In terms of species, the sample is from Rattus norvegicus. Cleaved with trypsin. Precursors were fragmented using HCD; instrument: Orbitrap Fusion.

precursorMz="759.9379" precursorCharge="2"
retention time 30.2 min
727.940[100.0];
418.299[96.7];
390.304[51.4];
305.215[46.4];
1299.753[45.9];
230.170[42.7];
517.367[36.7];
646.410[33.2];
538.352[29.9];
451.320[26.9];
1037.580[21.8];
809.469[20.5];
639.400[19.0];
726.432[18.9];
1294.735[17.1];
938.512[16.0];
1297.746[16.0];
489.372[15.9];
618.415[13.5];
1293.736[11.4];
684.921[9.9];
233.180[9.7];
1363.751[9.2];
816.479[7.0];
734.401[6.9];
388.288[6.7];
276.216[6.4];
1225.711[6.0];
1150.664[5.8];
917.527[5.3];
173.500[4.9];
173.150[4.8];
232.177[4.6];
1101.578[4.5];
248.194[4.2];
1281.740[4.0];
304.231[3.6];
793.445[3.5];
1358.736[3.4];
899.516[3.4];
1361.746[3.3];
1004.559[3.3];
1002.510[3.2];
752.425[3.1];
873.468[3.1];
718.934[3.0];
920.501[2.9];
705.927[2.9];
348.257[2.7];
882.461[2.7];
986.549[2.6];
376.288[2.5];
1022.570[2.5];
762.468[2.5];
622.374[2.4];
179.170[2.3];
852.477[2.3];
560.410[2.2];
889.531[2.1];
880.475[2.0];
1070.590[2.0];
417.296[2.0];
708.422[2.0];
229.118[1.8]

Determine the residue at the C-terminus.
Lysine, symbol K.

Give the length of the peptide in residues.
8 residues long.

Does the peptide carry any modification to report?
Yep: a TMTpro tag on the N-terminus, oxidation on M4 and a TMTpro tag on K8.

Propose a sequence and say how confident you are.
* [+304.2071]-IVEM[+15.9949]STSK[+304.2071] - 0.99

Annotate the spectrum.
y1 = 451.320; y2 = 538.352; y3 = 639.400; y4 = 726.432; y5 = 873.468; y6 = 1002.510; y7 = 1101.578; b1 = 418.299; b2 = 517.367; b3 = 646.410; b4 = 793.445; b5 = 880.475; y3-NH3 = 622.374; y4-H2O = 708.422; y5-CH4SO = 809.469; y6-CH4SO = 938.512; y7-CH4SO = 1037.580; b5-CH4SO = 816.479; b6-CH4SO = 917.527; b7-CH4SO = 1004.559; a1 = 390.304; a2 = 489.372; a3 = 618.415; a5 = 852.477; p-CH4SO 2+ = 727.940; internal-VE = 229.118; tag ion = 305.215